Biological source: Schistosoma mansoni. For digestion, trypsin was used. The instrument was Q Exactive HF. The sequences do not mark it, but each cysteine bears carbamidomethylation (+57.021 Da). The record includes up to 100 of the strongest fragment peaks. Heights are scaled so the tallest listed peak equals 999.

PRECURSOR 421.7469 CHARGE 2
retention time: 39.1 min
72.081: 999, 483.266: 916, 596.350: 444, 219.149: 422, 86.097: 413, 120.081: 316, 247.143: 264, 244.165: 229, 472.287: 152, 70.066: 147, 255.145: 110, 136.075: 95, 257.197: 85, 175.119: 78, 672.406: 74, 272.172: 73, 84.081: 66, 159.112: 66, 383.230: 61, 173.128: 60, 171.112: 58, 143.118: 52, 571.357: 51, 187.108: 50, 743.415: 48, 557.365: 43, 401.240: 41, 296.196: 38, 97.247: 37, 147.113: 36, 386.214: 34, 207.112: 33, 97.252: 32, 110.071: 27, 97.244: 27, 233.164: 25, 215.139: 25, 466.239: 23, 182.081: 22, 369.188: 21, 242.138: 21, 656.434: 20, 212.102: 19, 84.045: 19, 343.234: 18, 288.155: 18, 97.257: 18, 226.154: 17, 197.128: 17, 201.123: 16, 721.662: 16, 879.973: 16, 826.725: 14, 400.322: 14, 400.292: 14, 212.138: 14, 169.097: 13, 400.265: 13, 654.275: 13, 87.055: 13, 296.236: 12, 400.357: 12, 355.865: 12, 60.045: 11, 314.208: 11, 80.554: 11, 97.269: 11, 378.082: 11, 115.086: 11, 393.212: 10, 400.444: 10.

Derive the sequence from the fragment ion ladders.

Neutral mass 841.479 Da (precursor m/z 421.7469, 2+).

The y-ion series, read from the C-terminus, with a start of 19.018 (water plus a proton):
y1 175.119: +156.101 = R
y2 272.172: +97.053 = P
y3 386.214: +114.042 = N
y4 483.266: +97.052 = P
y5 596.350: +113.084 = L/I
y6 743.415: +147.065 = F
Remaining mass between the last y ion and MH+: 99.07 = V

The matching peptide is VFLPNPR; 841.481 Da is its calculated mass. The ladders do not distinguish L from I.

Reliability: secure
Explained peaks: [(72.081, "Imm-V"), (483.266, "y4"), (596.350, "y5"), (219.149, "a2"), (86.097, "Imm-L/I"), (120.081, "Imm-F"), (247.143, "b2"), (70.066, "Imm-P"), (255.145, "y2-NH3"), (175.119, "y1"), (272.172, "y2"), (743.415, "y6"), (386.214, "y3"), (466.239, "y4-NH3"), (369.188, "y3-NH3"), (242.138, "y4^2+"), (212.102, "int PN"), (87.055, "Imm-N")]